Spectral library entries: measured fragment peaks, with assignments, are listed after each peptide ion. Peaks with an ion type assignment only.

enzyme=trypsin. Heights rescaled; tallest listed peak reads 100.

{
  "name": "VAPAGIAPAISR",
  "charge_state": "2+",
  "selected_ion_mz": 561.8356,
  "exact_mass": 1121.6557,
  "ms2": [[141.10, 79, "int(AP-CO)"], [143.12, 13, "a2"], [169.10, 63, "int(AP)"], [171.11, 11, "b2"], [175.12, 28, "y1"], [226.12, 51, "int(PAG)"], [240.13, 10, "int(APA)"], [297.15, 6, "int(APAG)"], [311.21, 27, "a4"], [339.20, 27, "b4"], [396.22, 10, "b5"], [410.24, 11, "int(PAGIA)"], [476.78, 11, "y10^2"], [543.32, 83, "y5"], [614.36, 78, "y6"], [727.44, 14, "y7"], [784.47, 100, "y8"], [855.50, 68, "y9"], [952.55, 20, "y10"]]
}
Confidence in the match: confident, 99%

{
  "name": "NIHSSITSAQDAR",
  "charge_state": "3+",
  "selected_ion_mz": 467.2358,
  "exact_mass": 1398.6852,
  "ms2": [[131.08, 11, "int(SA-CO)"], [158.09, 10, "y1-NH3"], [159.08, 9, "int(SA)"], [175.12, 34, "y1"], [200.10, 5, "int(AQ)"], [200.14, 16, "a2"], [225.10, 11, "int(HS)"], [229.13, 7, "y2-NH3"], [236.12, 6, "y4-H2O^2"], [244.09, 5, "int(QD)"], [246.16, 100, "y2"], [344.16, 5, "y3-NH3"], [347.18, 12, "b3-H2O"], [361.18, 26, "y3"], [365.19, 21, "b3"], [435.20, 4, "b4-NH3"], [452.22, 12, "b4"], [472.22, 14, "y4-NH3"], [489.24, 40, "y4"], [521.25, 27, "b5-H2O"], [539.26, 17, "b5"], [560.28, 32, "y5"], [629.30, 4, "y6-H2O"], [630.28, 4, "y6-NH3"], [634.33, 16, "b6-H2O"], [647.31, 45, "y6"], [652.34, 6, "b6"], [735.38, 6, "b7-H2O"], [748.36, 14, "y7"]]
}
Confidence in the match: confident, 99%

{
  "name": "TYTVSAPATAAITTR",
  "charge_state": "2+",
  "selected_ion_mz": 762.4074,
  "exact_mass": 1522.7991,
  "ms2": [[136.08, 13, "Imm-Y"], [173.13, 14, "int(TV-CO)"], [175.12, 16, "y1"], [187.11, 5, "int(VS)"], [201.12, 7, "int(TV)"], [237.12, 41, "a2"], [247.11, 6, "b2-H2O"], [252.14, 2, "int(PAT-H2O)"], [265.12, 27, "b2"], [270.14, 7, "int(PAT)"], [276.17, 3, "y2"], [288.16, 4, "int(TVS)"], [338.17, 3, "a3"], [341.18, 6, "int(APAT)"], [348.16, 37, "b3-H2O"], [366.17, 9, "b3"], [377.21, 5, "y3"], [412.22, 6, "int(PATAA)"], [447.22, 4, "b4-H2O"], [451.26, 4, "y9^2"], [525.31, 4, "int(PATAAI)"], [561.34, 2, "y5"], [605.30, 3, "b6-H2O"], [632.37, 5, "y6"], [804.46, 4, "y8"], [884.49, 4, "y9-NH3"], [901.51, 100, "y9"], [972.55, 20, "y10"], [1059.58, 53, "y11"], [1158.65, 12, "y12"]]
}
Confidence in the match: confident, 99%

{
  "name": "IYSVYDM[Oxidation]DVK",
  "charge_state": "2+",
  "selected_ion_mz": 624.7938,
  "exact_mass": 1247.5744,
  "ms2": [[129.10, 36, "y1-H2O"], [130.09, 7, "y1-NH3"], [136.08, 100, "Imm-Y"], [147.11, 8, "y1"], [246.18, 9, "y2"], [249.16, 40, "a2"], [277.16, 18, "b2"], [346.18, 9, "b3-H2O"], [477.16, 5, "int(DM[Oxidation]DV)"], [508.25, 6, "y4"], [541.16, 10, "int(YDM[Oxidation]D)"], [559.27, 5, "y5-CH4SO"], [722.33, 9, "y6-CH4SO"], [786.34, 13, "y6"], [821.41, 4, "y7-CH4SO"], [885.40, 4, "y7"], [908.44, 24, "y8-CH4SO"], [972.43, 11, "y8"], [1071.51, 4, "y9-CH4SO"]]
}
Confidence in the match: confident, 99%